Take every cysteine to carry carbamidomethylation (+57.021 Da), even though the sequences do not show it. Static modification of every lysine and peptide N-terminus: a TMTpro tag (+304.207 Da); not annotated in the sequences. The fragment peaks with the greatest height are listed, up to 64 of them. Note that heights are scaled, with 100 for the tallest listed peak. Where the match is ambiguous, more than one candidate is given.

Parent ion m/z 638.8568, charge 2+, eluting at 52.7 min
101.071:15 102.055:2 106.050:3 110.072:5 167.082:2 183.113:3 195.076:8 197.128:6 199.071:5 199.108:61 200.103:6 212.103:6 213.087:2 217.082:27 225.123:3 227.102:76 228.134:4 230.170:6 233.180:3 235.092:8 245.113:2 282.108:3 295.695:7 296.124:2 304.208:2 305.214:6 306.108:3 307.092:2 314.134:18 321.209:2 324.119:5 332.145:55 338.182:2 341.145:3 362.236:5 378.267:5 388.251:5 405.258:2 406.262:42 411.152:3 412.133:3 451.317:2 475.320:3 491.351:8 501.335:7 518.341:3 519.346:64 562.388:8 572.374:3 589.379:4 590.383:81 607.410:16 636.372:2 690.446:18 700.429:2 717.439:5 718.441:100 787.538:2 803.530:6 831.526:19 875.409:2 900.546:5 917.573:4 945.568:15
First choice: TLAQLNPES [confident]
Elemental formula: C49[13C]7H94N12[15N]2O19 | Theoretical neutral mass: 1275.6995 Da | Error: -0.4 ppm | Intensity explained: 84% | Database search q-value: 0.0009 | From protein: Glucose-6-phosphate isomerase (GPI, P06744) | Organism: Homo sapiens | Measured neutral mass: 1275.699 Da | Peptide ends: one end was not made by the enzyme | Residues whose order the peaks leave open: none
Fragment matches:
- Imm-Q, 101.071
- Imm-E, 102.055
- y1, 106.050
- int. PE-CO, 199.108
- int. AQ, 200.103
- int. NP, 212.103
- y2-H2O, 217.082
- int. PE, 227.102
- int. LN, 228.134
- y2, 235.092
- whole tag, 305.214
- y3-H2O, 314.134
- y3, 332.145
- int. NPE, 341.145
- a1, 378.267
- b1, 406.262
- a2, 491.351
- b2-H2O, 501.335
- b2, 519.346
- a3, 562.388
- b3-H2O, 572.374
- b3, 590.383
- a4, 690.446
- b4-H2O, 700.429
- b4, 718.441
- a5, 803.530
- b5, 831.526
- a6, 917.573
- b6, 945.568

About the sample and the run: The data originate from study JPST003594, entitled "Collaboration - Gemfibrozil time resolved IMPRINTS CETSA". Species sampled: Homo sapiens. Time-resolved IMPRINTS-CETSA (thermal shift proteomics) study of PC3 prostate cancer cells treated with 1 mM gemfibrozil, to find proteins whose thermal stability changes over time after treatment. DMSO control and four treatment times (30 min, 2 h, 6 h, 12 h) in three biological replicates were TMT16-multiplexed per heating temperature and fractionated before LC-MS. Sample conditions: strain: PC3; fraction: 7. The protein sample was treated with trypsin for digestion. The instrument was Q Exactive, and the fragmentation method was HCD.